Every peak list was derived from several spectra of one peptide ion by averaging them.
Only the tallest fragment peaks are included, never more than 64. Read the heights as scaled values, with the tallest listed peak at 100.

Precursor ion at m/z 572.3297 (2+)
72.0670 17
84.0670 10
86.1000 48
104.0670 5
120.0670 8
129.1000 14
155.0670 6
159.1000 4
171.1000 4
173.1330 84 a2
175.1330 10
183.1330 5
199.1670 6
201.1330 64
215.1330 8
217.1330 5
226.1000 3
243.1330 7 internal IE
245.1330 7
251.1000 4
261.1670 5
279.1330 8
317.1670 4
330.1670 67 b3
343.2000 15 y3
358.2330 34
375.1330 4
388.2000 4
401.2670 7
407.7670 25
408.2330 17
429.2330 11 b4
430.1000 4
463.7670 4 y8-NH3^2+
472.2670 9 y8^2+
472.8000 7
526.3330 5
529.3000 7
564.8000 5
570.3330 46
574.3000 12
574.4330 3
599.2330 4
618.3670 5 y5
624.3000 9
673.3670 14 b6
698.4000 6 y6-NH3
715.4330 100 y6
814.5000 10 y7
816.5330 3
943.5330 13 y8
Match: SIEVPFKPAR
How sure: very strong
Modified residues: none; Formula: C53H86N14O14; Bonds covered: 6 of 9; Protein's organism: Rattus norvegicus; Stretches of unproven order: S1-I2, P8-R10

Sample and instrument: The sample comes from Rattus norvegicus. Fragment ions were generated by CID.